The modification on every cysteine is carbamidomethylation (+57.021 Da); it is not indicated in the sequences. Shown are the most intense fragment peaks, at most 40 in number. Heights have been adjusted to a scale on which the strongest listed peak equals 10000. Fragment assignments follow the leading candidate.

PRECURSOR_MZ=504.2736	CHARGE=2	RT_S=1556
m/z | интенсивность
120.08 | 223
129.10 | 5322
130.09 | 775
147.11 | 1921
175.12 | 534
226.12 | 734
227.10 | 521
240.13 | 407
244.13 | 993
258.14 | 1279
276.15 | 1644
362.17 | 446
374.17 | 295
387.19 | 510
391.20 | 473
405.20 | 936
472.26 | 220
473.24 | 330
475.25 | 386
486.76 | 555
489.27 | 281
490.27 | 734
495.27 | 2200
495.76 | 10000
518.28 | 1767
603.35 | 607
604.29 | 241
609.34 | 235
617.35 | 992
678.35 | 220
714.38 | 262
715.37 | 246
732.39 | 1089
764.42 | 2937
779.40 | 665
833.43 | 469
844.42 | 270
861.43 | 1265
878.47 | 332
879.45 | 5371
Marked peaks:
y1 +K	147.11
y2 +E	276.15
y3 +E	405.20
y4 +L	518.28
y5 +V	617.35
y6 +F	764.42
y7 +D	879.45
b2 +KD	244.13
b3 +F	391.20
b4 +V	490.27
b5 +L	603.35
b6 +E	732.39
b7 +E	861.43
y1-H2O	129.10
y1-NH3	130.09
y2-H2O	258.14
y3-H2O	387.19
b2-H2O	226.12
b2-NH3	227.10
b3-NH3	374.17
b4-H2O	472.26
b4-NH3	473.24
b6-H2O	714.38
b6-NH3	715.37
prec-H2O(2+)	495.27
prec-NH3(2+)	495.76
internal-DFV	362.17
internal-DFVL	475.25
internal-FVLE	489.27
imm. F	120.08
Peptide call: KDFVLEEK (99%)
PTMs: none | Formula: C46H74N10O15 | Intensity explained: 92% | Backbone bonds with an ion: 7 of 7 | Observed mass: 1006.533 Da | Order not fixed by the main ion series: none

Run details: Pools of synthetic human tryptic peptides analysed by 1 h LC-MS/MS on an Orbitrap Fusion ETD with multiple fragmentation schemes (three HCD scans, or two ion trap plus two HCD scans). Recorded for this sample: run type: standard. Peptide fragmentation: HCD. Sample: chemically synthesised peptides.